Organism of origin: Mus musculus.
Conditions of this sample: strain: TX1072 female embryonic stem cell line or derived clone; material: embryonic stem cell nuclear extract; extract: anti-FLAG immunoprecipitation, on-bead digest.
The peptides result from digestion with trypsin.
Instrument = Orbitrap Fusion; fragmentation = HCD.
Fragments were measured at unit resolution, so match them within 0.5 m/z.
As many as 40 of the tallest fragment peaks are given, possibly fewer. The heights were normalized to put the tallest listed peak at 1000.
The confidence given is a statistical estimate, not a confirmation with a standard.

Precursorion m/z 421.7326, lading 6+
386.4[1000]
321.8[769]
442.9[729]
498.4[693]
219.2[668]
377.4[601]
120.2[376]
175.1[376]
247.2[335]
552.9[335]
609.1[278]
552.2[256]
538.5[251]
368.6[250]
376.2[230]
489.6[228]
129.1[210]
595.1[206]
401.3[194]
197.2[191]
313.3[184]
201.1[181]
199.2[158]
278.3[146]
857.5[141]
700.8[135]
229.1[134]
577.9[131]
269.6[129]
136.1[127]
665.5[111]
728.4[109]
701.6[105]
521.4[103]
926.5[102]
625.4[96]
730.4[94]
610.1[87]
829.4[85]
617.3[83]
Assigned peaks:
* 175.1 = y(1)
* 278.3 = y(4)^2
* 321.8 = y(5)^2
* 386.4 = y(6)^2
* 442.9 = y(7)^2
* 247.2 = b(2)
* 376.2 = b(3)
* 609.1 = b(10)^2
* 665.5 = b(11)^2
* 700.8 = b(12)^2
* 401.3 = y(3)-NH3
* 625.4 = y(5)-NH3
* 229.1 = b(2)-H2O
* 219.2 = a(2)
* 120.2 = imm(F)
* 136.1 = imm(Y)
Potential peptides: {"FVEVYKEAHLLALQIESHSRR": "99%"}
Mods: none | Chemical formula: C114H181N33O32 | Monoisotopic mass: 2524.3550 Da | Error: -1.2 ppm | Bond coverage: 10 of 20 | Species: Mus musculus